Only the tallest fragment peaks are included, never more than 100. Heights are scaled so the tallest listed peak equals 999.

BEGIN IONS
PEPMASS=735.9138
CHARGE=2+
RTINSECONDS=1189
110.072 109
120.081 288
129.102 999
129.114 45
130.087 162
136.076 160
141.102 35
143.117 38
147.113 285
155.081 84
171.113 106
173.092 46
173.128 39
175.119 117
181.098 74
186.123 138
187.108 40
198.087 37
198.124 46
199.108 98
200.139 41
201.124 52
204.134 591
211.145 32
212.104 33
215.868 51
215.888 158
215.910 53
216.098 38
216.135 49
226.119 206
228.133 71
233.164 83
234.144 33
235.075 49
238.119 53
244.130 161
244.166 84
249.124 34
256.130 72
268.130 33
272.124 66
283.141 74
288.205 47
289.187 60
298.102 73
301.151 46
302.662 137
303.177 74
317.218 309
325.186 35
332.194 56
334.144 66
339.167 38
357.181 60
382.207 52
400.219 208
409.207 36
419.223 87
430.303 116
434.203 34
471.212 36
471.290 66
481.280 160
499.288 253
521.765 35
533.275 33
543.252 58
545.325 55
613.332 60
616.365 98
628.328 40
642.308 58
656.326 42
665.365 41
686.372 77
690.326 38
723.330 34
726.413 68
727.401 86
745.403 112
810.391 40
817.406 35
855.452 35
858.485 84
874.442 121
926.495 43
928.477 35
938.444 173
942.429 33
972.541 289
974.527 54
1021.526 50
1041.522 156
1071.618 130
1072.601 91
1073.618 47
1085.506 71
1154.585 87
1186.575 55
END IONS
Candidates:
1. VGDKVNLEADILGK [firm]
Chemical formula: C64H111N17O22; Calculated mass: 1469.8090 Da; Precursor mass error: +2.8 ppm; Bonds covered: 12 of 13; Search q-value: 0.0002; Organism: Brachypodium distachyon
Identified fragments: a2 (129.102), y2 (204.134), y3 (317.218), y9 (972.541), y1 (147.113), b5 (499.288), b4 (400.219), y1-NH3 (130.087), a3 (244.130), b5-H2O (481.280), b10 (1041.522), y2-H2O (186.123), y10 (1071.618), y4 (430.303), y7 (745.403), int LG (171.113), y6 (616.365), b8-H2O++ (419.223), precursor-NH3++ (727.401), y8 (858.485), y13++ (686.372), int NL (228.133), b7 (726.413), a5 (471.290), b3 (272.124), b6 (613.332), y5 (545.325), b4-H2O (382.207), int GDK (301.151), b9 (926.495), int NL-CO (200.139), y2-NH3 (187.108), int LG-CO (143.117), b8 (855.452)

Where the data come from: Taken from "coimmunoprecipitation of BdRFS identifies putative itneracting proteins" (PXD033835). The sample derives from Brachypodium distachyon. The proteins underwent trypsin digestion. Data were collected with HCD fragmentation on Q Exactive HF.